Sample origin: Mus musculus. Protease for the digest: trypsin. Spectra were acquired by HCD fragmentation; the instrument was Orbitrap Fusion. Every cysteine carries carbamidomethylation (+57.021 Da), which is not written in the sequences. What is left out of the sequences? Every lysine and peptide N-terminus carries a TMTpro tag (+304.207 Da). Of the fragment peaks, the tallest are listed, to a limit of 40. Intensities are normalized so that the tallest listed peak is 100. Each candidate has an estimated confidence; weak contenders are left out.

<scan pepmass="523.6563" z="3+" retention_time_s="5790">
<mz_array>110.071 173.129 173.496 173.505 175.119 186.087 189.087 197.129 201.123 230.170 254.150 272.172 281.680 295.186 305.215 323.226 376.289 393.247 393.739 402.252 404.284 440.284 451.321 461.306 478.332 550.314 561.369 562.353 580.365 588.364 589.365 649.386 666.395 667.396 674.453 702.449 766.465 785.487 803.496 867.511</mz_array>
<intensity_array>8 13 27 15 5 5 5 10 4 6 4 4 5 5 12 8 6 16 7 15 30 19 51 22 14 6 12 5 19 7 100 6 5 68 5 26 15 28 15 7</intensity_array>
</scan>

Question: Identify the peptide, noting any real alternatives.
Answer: VGQITVSEK
Assignment confidence: 99%

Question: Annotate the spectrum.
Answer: int TV-CO (173.129), int GQ (186.087), int TV (201.123), y2-H2O 2+ (281.680), intact tag (305.215), a1 (376.289), b1 (404.284), y1 (451.321), b2 (461.306), a3 (561.369), y2-H2O (562.353), y2 (580.365), b3 (589.365), y3-H2O (649.386), y3 (667.396), a4 (674.453), b4 (702.449), y4 (766.465), b5-H2O (785.487), b5 (803.496), y5 (867.511)

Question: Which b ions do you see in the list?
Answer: b1, b2, b3, b4 and b5.

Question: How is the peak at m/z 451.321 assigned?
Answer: mz=451.321; ion=y1; description=the last residue (K), charge 1+

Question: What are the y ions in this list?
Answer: y1, y2, y3, y4 and y5.

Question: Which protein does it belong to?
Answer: Unconventional myosin-IXb (Myo9b, Q9QY06), residues 1447 to 1455.